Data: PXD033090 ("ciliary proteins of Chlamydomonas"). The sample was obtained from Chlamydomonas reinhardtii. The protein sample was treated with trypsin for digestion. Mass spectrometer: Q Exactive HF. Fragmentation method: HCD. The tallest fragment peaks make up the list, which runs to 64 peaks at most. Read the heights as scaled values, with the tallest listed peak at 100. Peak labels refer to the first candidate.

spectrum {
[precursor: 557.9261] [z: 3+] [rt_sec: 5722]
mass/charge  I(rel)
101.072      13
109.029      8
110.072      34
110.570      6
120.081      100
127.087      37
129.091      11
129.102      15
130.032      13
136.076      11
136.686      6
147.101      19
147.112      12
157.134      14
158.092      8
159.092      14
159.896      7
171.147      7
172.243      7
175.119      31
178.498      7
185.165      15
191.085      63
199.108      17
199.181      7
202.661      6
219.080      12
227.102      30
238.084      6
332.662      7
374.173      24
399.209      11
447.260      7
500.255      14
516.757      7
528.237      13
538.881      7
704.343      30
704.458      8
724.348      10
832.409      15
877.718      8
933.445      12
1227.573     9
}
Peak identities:
120.081 → Imm-F
191.085 → a2
110.072 → Imm-H
175.119 → y1
704.343 → y6
227.102 → PE internal
199.108 → PE-CO internal
832.409 → y7
500.255 → y4
101.072 → Imm-Q
219.080 → b2
933.445 → y8
399.209 → y3
1227.573 → y10
158.092 → y1-NH3
Likeliest peptide: M[Oxidation]APEFFTQFGTSHR - 99%
Mods: oxidation on M1 | Monoisotopic mass: 1670.7511 Da | Mass error: +3.2 ppm | Backbone bonds with an ion: 8 of 13 | Protein match: Flagellar protofilament ribbon protein (RIB43a, Q9M6B0) | Taxon: Chlamydomonas reinhardtii | Stretches of unproven order: M1-A2, P3-E4, F9-G10, S12-H13